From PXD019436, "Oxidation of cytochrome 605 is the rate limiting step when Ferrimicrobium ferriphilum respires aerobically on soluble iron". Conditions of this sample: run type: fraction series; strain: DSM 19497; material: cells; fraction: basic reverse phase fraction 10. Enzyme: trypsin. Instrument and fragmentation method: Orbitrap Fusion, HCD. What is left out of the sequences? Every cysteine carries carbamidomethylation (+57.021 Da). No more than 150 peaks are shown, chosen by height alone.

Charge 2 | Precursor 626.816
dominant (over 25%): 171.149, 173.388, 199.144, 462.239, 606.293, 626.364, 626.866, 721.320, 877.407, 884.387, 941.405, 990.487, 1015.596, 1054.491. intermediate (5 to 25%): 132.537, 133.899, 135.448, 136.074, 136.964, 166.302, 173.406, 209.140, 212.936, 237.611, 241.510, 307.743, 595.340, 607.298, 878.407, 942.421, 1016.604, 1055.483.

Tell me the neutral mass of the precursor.
Neutral mass: 1251.617 Da; formula: (m/z − 1.00728) × 2.

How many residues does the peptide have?
It has 12 residues.

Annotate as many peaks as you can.
- Imm-Y, 136.07
- a2, 171.15
- b2, 199.14
- y4, 462.24
- y6, 606.29
- y6 13C, 607.30
- y7, 721.32
- y9-CH4SO, 877.41
- y9-CH4SO 13C, 878.41
- y8, 884.39
- y9, 941.41
- y10-CH4SO, 990.49
- y10, 1054.49

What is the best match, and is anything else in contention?
VVLGYDGSPM(+15.99)AK
Probability correct: 99%

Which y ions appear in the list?
y4, y6, y7, y8, y9 and y10.